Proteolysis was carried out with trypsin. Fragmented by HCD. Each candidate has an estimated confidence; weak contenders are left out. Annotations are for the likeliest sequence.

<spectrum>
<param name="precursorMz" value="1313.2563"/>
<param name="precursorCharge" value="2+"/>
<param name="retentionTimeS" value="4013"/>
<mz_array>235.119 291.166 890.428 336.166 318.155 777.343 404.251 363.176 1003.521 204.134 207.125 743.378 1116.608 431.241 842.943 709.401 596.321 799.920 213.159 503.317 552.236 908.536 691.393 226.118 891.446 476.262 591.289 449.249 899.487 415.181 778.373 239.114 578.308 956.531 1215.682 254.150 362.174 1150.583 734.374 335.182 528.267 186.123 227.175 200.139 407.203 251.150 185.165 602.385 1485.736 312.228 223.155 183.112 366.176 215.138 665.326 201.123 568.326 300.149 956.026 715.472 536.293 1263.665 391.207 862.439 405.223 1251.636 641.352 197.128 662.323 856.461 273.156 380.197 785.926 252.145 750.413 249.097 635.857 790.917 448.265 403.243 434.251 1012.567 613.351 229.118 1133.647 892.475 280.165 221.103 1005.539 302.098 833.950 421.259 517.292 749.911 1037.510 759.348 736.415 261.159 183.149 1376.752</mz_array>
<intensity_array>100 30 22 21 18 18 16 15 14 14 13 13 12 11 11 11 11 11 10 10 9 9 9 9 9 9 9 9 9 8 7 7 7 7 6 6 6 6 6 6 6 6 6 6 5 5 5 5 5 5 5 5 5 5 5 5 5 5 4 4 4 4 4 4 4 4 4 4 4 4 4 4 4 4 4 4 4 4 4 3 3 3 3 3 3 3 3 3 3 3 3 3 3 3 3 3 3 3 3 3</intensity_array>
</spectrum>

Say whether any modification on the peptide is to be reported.
No modification to report.

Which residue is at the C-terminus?
It is lysine (K).

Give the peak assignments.
y2 at 204.134, y3 at 291.166, y4 at 404.251, y5 at 503.317, y6 at 602.385, y7 at 715.472, b2 at 200.139, b4 at 434.251, b8 at 908.536, b10 at 1133.647, b13^2 at 749.911, b15^2 at 842.943, b16^2 at 899.487, b17^2 at 956.026, b18^2 at 1012.567, y2-H2O at 186.123, y3-H2O at 273.156, y12-NH3^2 at 613.351, b2-NH3 at 183.112, b3-NH3 at 280.165, b5-H2O at 517.292, internal DAD at 302.098, internal LVV at 312.228, internal PHT-H2O at 318.155, internal PHT at 336.166, internal PQH at 363.176, internal HID at 366.176, internal IDAD at 415.181, internal PHTI at 449.249, internal LPQH at 476.262, internal PQHID at 591.289, internal PHTIF at 596.321, internal PQHIDA at 662.323, internal PHTIFL at 709.401, b13^2 13C at 750.413, b17^2 13C at 956.531

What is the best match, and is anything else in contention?
1. AKPHTIFLPQHIDADLILVVLSGK, 0.99

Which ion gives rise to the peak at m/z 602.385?
Assignment for m/z 602.385: y6, i.e. the last 6 residues (VVLSGK), charge 1+.

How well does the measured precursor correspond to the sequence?
Calculated m/z: 1313.2600; error: -2.8 ppm.